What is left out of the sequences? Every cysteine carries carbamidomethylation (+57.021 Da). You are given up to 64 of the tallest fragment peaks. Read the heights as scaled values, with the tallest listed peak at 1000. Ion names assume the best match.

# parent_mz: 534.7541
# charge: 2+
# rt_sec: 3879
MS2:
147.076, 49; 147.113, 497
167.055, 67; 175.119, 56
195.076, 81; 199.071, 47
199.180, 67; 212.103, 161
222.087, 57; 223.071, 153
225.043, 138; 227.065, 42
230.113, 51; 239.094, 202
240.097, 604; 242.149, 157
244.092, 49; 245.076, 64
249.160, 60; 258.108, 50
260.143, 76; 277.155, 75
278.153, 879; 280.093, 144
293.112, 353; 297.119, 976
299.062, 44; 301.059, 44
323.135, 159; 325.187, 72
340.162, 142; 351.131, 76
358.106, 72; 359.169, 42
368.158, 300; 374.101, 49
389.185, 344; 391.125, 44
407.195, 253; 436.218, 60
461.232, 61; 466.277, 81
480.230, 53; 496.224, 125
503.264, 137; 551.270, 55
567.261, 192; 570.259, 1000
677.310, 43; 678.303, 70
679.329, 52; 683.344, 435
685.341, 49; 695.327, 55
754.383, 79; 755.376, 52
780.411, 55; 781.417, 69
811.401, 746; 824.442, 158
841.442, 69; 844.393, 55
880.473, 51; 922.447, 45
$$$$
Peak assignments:
147.113 y1
278.153 y2
407.195 y3
570.259 y4
683.344 y5
754.383 y6
811.401 y7
258.108 b2
260.143 y2-H2O
389.185 y3-H2O
461.232 y8-H2O++
240.097 b2-H2O
297.119 b3-H2O
368.158 b4-H2O
230.113 a2
242.149 internal-GAI
249.160 internal-IY-CO
277.155 internal-IY
293.112 internal-YE
Candidate: EQGAIYEMK
Probability: 99%
Modified residues: none; Precursor error: -2.0 ppm; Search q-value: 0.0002; Organism: Bdellovibrio bacteriovorus; Residues whose order the peaks leave open: E1-Q2

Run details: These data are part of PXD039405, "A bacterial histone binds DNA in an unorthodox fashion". Conditions of this sample: organism: Bdellovibrio bacteriovorus; material: cells; extract: whole cell extract; method: Q Exactive, HCD, 120 min gradient. Proteins were digested with trypsin. Fragmentation was done with HCD.